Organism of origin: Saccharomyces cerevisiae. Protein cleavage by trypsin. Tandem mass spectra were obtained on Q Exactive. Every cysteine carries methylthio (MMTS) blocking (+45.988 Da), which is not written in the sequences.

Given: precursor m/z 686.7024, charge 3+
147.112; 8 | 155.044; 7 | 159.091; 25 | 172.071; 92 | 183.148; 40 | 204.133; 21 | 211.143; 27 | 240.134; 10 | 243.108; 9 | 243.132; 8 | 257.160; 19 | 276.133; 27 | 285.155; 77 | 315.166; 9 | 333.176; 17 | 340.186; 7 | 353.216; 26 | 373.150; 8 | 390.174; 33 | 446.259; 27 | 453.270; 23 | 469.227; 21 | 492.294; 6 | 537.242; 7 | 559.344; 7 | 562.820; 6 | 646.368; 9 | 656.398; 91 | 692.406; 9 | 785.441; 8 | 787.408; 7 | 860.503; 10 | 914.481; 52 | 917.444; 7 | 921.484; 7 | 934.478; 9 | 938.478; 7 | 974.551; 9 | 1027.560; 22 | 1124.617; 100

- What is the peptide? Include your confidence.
  * GNLIFQNFPIEEPLLEGK (99%)

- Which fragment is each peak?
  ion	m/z
y1	147.112
b2-NH3	155.044
b2	172.071
int(PI-CO)	183.148
y2	204.133
int(PI)	211.143
int(QN)	243.108
int(IE)	243.132
a3	257.160
int(FQ)	276.133
b3	285.155
y3-H2O	315.166
y3	333.176
int(PIE)	340.186
int(FQN)	390.174
y4	446.259
int(EPLL)	453.270
int(PIEE)	469.227
int(FQNF)	537.242
y5	559.344
y6	656.398
y7	785.441
b7	787.408
y8	914.481
b8-NH3	917.444
b8	934.478
y9	1027.560
y10	1124.617

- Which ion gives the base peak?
  The signal at m/z 1124.617 is annotated y10: the last 10 residues (PIEEPLLEGK), charge 1+.